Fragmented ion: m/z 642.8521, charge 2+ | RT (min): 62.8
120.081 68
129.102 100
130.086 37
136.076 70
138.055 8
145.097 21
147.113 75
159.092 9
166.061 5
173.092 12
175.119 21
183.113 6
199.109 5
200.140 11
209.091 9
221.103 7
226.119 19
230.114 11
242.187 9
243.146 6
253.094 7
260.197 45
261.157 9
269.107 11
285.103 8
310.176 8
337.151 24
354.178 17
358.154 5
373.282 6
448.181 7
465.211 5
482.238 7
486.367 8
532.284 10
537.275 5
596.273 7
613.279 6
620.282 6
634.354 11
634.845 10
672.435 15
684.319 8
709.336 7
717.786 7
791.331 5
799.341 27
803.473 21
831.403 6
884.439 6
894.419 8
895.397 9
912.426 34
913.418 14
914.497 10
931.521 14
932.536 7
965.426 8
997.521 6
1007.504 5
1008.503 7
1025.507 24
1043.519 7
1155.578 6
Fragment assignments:
147.113: y1 +K
260.197: y2 +L
373.282: y3 +I
486.367: y4 +L
672.435: y6 +AD
803.473: y7 +M
931.521: y8 +Q
226.119: b2 +KD[Dehydrated]
354.178: b3 +Q
482.238: b4 +Q
613.279: b5 +M
684.319: b6 +A
799.341: b7 +D
912.426: b8 +L
1025.507: b9 +I
129.102: y1-18
130.086: y1-17
242.187: y2-18
914.497: y8-17
209.091: b2-17
337.151: b3-17
465.211: b4-17
894.419: b8-18
895.397: b8-17
1007.504: b9-18
997.521: a9
Call: KD[Dehydrated]QQMADLILK
Match confidence: highly likely, 90%
Theoretical neutral mass: 1283.6908 Da | Precursor mass error: -0.9 ppm | Matched intensity: 55% | Order taken from the database: K1-D2

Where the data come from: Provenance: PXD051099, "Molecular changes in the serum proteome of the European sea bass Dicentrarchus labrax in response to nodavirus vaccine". The sample was taken from Dicentrarchus labrax. Digest: trypsin. MS/MS acquired on Orbitrap Exploris 480.